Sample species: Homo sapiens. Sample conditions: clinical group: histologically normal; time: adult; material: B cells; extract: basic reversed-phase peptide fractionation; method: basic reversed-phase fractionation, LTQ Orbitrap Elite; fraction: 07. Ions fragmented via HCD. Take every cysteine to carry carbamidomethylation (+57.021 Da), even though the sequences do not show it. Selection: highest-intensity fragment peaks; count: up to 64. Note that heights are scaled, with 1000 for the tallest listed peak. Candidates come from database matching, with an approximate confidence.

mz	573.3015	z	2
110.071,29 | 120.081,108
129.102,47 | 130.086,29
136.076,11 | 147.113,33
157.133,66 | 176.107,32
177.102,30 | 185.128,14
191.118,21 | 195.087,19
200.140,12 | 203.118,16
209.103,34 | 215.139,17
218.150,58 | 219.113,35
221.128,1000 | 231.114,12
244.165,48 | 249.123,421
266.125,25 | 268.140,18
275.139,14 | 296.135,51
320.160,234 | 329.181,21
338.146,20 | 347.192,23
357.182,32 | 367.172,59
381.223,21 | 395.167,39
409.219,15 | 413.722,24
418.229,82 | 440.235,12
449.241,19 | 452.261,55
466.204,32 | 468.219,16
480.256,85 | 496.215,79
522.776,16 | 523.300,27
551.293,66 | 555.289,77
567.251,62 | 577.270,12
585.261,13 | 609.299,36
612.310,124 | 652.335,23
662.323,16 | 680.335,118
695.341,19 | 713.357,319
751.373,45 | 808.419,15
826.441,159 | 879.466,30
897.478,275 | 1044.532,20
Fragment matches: y1 +K = 147.113 | y2 +A = 218.150 | y3 +E = 347.192 | y4 +A = 418.229 | y5 +H = 555.289 | y6 +G = 612.310 | y7 +T = 713.357 | y7++ = 357.182 | y8 +I = 826.441 | y8++ = 413.722 | y9 +A = 897.478 | y9++ = 449.241 | y10++ +F = 522.776 | b2 +TF = 249.123 | b3 +A = 320.160 | y1-H2O = 129.102 | y1-NH3 = 130.086 | y2-H2O = 200.140 | y3-H2O = 329.181 | y7-H2O = 695.341 | y9-H2O = 879.466 | y9-H2O++ = 440.235 | b2-H2O = 231.114 | a2 = 221.128 | int AI-CO = 157.133 | int AI = 185.128 | int FA-CO = 191.118 | int GH = 195.087 | int HA = 209.103 | int IT = 215.139 | int FA = 219.113 | int GHA = 266.125 | int TGH = 296.135 | int HAE = 338.146 | int TGHA = 367.172 | int GHAE = 395.167 | int ITGH = 409.219 | imm H = 110.071 | imm F = 120.081
Best candidate: TFAITGHAEAK
Confidence in the match: confident
Bond coverage: 10 of 10 | Measured neutral mass: 1144.588 Da | Stretches of unproven order: none